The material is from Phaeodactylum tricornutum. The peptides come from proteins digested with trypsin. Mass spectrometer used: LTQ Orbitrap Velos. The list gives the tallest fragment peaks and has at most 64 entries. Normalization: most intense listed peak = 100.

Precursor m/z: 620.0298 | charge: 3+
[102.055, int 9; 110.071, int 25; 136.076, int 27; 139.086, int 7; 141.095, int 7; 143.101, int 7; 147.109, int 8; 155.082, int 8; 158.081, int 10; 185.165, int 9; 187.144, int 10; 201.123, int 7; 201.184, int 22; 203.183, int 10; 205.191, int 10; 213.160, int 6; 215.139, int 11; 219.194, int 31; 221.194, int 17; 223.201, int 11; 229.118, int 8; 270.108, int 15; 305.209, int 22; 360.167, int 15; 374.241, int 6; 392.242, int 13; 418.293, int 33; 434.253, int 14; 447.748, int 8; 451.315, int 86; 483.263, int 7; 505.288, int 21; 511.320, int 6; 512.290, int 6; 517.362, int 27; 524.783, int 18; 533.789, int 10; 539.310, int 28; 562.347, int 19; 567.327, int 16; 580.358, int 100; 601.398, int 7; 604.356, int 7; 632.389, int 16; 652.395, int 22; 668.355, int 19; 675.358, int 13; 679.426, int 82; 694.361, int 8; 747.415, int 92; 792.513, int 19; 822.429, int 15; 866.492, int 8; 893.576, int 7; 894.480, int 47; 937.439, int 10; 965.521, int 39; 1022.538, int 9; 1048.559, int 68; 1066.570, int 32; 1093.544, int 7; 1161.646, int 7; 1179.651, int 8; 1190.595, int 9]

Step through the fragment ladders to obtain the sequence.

A precursor at m/z 620.0298 with charge 3+ means a neutral mass of 1857.068 Da.

We read the y series from the C-terminus, starting from water plus a proton (19.018):
y1 451.315: +432.297 = K(+304.21)
y2 580.358: +129.043 = E
y3 679.426: +99.068 = V
y4 792.513: +113.087 = L/I
Step from the last y ion to MH+: 1065.56 = a gap, not read here

In the b series, reading runs from the N-terminus and begins at a proton (1.007):
b1 418.293: +417.286 = L/I with the terminal +304.21
b2 517.362: +99.069 = V
b3 632.389: +115.027 = D
b4 747.415: +115.026 = D
b5 894.480: +147.065 = F
b6 965.521: +71.041 = A
b7 1066.570: +101.049 = T
b8 1179.651: +113.081 = L/I
From the end of the b ladder to the whole peptide (MH+, less water): 660.41 = a gap, not read here

The matching peptide is [+304.2054]-LVDDFATLVEK[+304.2054]; 1857.071 Da is its calculated mass. The ladders do not distinguish L from I.

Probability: 0.99
Labelled peaks: 580.36 [y2], 747.42 [b4], 451.32 [y1], 679.43 [y3], 1048.56 [b7-H2O], 894.48 [b5], 965.52 [b6], 418.29 [b1], 1066.57 [b7], 517.36 [b2], 305.21 [whole tag], 562.35 [y2-H2O], 792.51 [y4], 632.39 [b3], 215.14 [int TL], 187.14 [int TL-CO], 185.17 [int LV-CO], 102.06 [imm(E)], 229.12 [int VE], 1179.65 [b8], 866.49 [a5], 201.12 [int VE-CO], 1161.65 [b8-H2O], 213.16 [int LV]